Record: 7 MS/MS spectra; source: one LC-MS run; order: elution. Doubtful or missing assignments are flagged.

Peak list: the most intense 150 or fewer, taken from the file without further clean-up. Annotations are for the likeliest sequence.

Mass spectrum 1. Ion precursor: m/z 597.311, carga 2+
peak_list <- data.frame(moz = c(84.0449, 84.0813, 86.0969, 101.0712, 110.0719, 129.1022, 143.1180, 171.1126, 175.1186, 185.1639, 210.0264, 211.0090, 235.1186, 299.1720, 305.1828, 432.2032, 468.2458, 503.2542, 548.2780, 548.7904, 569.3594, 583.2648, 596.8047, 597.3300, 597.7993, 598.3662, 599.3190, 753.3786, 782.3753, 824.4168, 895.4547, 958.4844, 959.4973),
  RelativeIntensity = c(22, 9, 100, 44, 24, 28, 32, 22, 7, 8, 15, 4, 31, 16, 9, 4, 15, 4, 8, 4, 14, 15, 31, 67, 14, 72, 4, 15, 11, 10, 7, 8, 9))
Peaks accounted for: 84.04 Q-NH3 immonium, 84.08 K-NH3 immonium, 86.10 L/I immonium, 101.07 Q immonium, 129.10 y1-H2O, 143.12 a2, 171.11 b2, 299.17 b3, 305.18 y3, 468.25 y4, 503.25 y10-H2O 2+, 753.38 y7, 824.42 y8, 895.45 y9
Call: GLQAAGLN[Deamidated]YTGK
Posterior probability: 0.98
Bonds covered: 6 of 11; Taxon: Pseudomonas putida; Observed mass: 1192.607 Da

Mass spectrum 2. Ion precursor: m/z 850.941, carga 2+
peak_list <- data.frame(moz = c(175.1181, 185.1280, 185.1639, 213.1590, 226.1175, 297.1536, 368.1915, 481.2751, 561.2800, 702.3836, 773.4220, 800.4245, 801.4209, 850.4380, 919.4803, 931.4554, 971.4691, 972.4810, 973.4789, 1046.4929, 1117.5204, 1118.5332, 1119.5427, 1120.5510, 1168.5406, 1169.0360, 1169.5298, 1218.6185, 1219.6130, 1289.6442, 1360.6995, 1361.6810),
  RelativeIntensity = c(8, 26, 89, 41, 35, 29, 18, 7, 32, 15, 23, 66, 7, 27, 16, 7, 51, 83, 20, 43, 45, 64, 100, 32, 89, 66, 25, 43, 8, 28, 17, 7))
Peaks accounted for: 175.12 y1, 185.13 b2, 800.42 y8, 801.42 y8 iso1, 850.44 precursor 2+, 931.46 y9, 1046.49 y10, 1117.52 y11, 1118.53 y11 iso1
Call: ALIDGLADMPAADATVR with an M+1 precursor
Posterior probability: 0.90
Bonds covered: 6 of 16; Taxon: Pseudomonas putida; Observed mass: 1699.867 Da (M+1 peak)

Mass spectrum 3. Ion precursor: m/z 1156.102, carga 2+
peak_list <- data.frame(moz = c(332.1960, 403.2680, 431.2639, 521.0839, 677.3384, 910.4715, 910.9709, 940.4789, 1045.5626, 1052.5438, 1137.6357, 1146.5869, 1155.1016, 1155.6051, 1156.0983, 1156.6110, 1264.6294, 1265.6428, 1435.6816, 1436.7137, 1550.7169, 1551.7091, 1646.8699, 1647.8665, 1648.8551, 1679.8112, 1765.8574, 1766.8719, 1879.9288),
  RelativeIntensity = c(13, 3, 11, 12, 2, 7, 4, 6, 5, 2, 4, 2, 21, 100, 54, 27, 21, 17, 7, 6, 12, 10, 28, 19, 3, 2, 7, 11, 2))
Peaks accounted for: 332.20 b3, 403.27 a4, 431.26 b4, 677.34 y6, 1045.56 b10, 1052.54 y9, 1146.59 precursor-NH3 2+, 1155.10 precursor 2+, 1155.61 precursor 2+ iso1, 1156.10 precursor 2+ iso2, 1264.63 y11, 1265.64 y11 iso1, 1435.68 y13, 1550.72 y14, 1551.71 y14 iso1, 1765.86 y16, 1766.87 y16 iso1
Call: LAFVLSKDGNPDIYVMNVASR with an M+2 precursor
Posterior probability: 0.75
Observed mass: 2310.189 Da (M+2 peak)

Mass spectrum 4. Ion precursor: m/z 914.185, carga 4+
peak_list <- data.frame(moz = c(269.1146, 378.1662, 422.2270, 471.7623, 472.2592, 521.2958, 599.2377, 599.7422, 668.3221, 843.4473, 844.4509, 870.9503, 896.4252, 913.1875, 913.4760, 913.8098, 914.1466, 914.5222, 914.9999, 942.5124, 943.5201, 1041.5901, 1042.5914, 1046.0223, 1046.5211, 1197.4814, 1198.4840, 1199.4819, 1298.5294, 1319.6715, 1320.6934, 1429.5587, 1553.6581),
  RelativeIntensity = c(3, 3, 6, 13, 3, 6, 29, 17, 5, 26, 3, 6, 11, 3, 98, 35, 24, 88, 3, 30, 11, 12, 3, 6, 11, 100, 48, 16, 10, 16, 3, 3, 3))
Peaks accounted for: 378.17 internal-VYD, 422.23 b9 2+, 471.76 b10 2+, 472.26 b10 2+ iso1, 521.30 b11 2+, 599.24 y10 2+, 599.74 y10 2+ iso1, 668.32 internal-PDLDQV, 843.45 b9, 844.45 b9 iso1, 914.52 a10, 942.51 b10, 943.52 b10 iso1, 1041.59 b11, 1042.59 b11 iso1, 1197.48 y10, 1198.48 y10 iso1, 1199.48 y10 iso2, 1319.67 b13, 1553.66 y13
Call: GAARPGFSVVVYDPDLDQVIDLQPC[Carbamidomethyl]EDAYASER with an M+1 precursor
Posterior probability: 0.60
Observed mass: 3652.711 Da (M+1 peak)

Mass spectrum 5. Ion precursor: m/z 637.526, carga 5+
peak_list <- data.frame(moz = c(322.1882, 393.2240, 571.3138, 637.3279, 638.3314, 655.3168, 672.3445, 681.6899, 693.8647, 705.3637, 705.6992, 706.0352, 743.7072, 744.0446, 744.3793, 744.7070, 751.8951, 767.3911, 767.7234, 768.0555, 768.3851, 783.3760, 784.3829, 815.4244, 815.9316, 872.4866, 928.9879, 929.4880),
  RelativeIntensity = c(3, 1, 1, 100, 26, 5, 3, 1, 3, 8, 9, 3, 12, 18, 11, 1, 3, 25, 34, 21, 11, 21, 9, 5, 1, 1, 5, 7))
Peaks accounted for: 322.19 b3, 393.22 b4, 655.32 b6, 681.69 y17 3+, 693.86 y12 2+, 705.36 y18 3+, 705.70 y18 3+ iso1, 706.04 y18 3+ iso2, 743.71 y19 3+, 744.04 y19 3+ iso1, 744.38 y19 3+ iso2, 744.71 y19 3+ iso3, 767.39 y20 3+, 767.72 y20 3+ iso1, 768.06 y20 3+ iso2, 768.39 y20 3+ iso3, 783.38 b7, 784.38 b7 iso1, 815.42 y14 2+, 815.93 y14 2+ iso1, 928.99 y16 2+, 929.49 y16 2+ iso1
Call: ALHAFDQVADAWNLKDGNWRDLLGWAAK with an M+2 precursor
Posterior probability: 0.85
Bonds covered: 11 of 27; Taxon: Pseudomonas putida; Observed mass: 3182.594 Da (M+2 peak)

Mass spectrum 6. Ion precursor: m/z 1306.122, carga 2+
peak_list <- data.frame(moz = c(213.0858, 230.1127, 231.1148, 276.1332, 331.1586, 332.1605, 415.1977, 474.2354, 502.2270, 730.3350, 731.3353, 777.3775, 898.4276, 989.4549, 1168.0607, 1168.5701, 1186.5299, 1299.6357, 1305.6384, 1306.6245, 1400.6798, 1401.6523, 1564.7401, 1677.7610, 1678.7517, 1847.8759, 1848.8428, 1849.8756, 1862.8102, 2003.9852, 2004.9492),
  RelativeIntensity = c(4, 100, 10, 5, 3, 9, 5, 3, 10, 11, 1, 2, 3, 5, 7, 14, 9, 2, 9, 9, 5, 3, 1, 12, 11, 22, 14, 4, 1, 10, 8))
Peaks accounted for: 276.13 b2, 332.16 internal-PYA, 777.38 y7, 1168.06 y21 2+, 1168.57 y21 2+ iso1, 1186.53 y10, 1299.64 y11, 1400.68 y12, 1677.76 y14, 1678.75 y14 iso1, 1847.88 y16, 2003.99 y18
Call: FQPYAGVGINYTLFFDEDLSSAR with an M+1 precursor
Posterior probability: 0.50
Other contenders: FQ[Deamidated]PYAGVGINYTLFFDEDLSSAR - 0.05
Observed mass: 2610.229 Da (M+1 peak)

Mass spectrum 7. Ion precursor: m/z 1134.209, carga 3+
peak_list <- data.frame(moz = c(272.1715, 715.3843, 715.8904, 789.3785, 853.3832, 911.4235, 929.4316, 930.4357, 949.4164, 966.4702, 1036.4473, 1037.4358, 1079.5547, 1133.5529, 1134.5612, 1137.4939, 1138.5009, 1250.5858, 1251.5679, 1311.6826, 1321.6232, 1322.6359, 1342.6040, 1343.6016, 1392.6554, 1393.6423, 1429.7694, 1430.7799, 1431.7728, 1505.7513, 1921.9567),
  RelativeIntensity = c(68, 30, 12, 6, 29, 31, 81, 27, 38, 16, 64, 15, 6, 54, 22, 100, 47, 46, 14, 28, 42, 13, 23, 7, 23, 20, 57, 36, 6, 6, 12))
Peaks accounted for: 272.17 y2, 789.38 y7, 911.42 b9-H2O, 929.43 b9, 930.44 b9 iso1, 949.42 y8, 1036.45 y9, 1137.49 y10, 1138.50 y10 iso1, 1250.59 y11, 1321.62 y12, 1322.64 y12 iso1, 1342.60 b13, 1343.60 b13 iso1, 1392.66 y13, 1505.75 y14
Call: GIAGSWEEVPGQMPDGAVIIAAITSC[Carbamidomethyl]TNTSNPR with an M+1 precursor
Posterior probability: 0.80
Other contenders: GIAGSWEEVPGQ[Deamidated]MPDGAVIIAAITSC[Carbamidomethyl]TNTSNPR - 0.05
A deamidated peptide is hard to tell from a heavier isotope of the unmodified one.
Taxon: Pseudomonas putida; Observed mass: 3399.605 Da (M+1 peak)

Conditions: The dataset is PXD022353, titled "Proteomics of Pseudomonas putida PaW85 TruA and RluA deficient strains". Sample organism: Pseudomonas putida KT2440. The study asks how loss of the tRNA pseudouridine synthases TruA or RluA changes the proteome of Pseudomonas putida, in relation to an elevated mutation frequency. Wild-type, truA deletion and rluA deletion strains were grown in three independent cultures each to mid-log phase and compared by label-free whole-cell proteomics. Sample conditions: strain: PaW85 (KT2440 isogenic); material: whole cells; genotype: wild type; medium: M9 glucose + casamino acids; time: mid-log phase. Protein cleavage by trypsin. Spectra were acquired on LTQ Orbitrap XL.